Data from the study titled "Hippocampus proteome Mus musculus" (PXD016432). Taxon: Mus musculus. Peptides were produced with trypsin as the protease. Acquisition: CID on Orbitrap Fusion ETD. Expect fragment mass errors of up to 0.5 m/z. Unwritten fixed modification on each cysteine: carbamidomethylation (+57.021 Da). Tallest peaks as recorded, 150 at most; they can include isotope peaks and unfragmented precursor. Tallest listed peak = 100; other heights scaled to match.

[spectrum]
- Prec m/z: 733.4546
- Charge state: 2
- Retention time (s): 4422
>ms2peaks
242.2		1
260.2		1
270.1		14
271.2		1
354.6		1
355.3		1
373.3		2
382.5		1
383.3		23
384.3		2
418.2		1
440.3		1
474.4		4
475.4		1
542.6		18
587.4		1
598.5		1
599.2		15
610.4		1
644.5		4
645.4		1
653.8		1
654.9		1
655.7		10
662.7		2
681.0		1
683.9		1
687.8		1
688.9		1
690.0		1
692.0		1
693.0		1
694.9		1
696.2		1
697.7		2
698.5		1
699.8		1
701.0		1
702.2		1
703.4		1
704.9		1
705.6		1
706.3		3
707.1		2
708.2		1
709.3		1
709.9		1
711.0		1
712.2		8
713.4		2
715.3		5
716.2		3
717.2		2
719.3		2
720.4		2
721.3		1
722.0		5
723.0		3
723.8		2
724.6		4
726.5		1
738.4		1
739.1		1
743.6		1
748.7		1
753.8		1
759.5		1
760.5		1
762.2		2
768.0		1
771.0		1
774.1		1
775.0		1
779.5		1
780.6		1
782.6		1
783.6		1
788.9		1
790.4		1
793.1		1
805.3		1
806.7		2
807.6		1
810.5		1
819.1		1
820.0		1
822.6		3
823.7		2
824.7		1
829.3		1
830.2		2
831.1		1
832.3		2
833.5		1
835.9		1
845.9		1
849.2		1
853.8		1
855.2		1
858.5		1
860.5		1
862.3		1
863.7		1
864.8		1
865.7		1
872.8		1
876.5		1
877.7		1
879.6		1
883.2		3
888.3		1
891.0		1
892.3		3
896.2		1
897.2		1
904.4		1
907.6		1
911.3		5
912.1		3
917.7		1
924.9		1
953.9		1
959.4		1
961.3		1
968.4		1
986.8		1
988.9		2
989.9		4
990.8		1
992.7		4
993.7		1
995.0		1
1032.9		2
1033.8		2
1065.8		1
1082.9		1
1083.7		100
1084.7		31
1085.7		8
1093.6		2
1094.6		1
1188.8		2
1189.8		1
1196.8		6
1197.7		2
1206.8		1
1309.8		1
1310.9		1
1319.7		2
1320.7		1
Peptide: [+43.0058]-IIIPQDVGLTILK
Est. probability: 0.85
Lower-ranked matches: none close
Modified residues: carbamylation on the N-terminus | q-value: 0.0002 | From protein: Heat shock 70 kDa protein 12A (Hspa12a, Q8K0U4) | Residues: 504-516 | Taxon: Mus musculus
Matched peaks:
m/z 270.1: b2
m/z 383.3: b3
m/z 384.3: b3 13C
m/z 474.4: y4
m/z 475.4: y4 13C
m/z 542.6: y10^2+
m/z 599.2: y11^2+
m/z 644.5: y6
m/z 645.4: y6 13C
m/z 655.7: y12^2+
m/z 724.6: p-H2O^2+
m/z 822.6: b7
m/z 823.7: b7 13C
m/z 992.7: b9
m/z 993.7: b9 13C
m/z 1083.7: y10
m/z 1084.7: y10 13C
m/z 1093.6: b10
m/z 1094.6: b10 13C
m/z 1188.8: b11-H2O
m/z 1196.8: y11
m/z 1197.7: y11 13C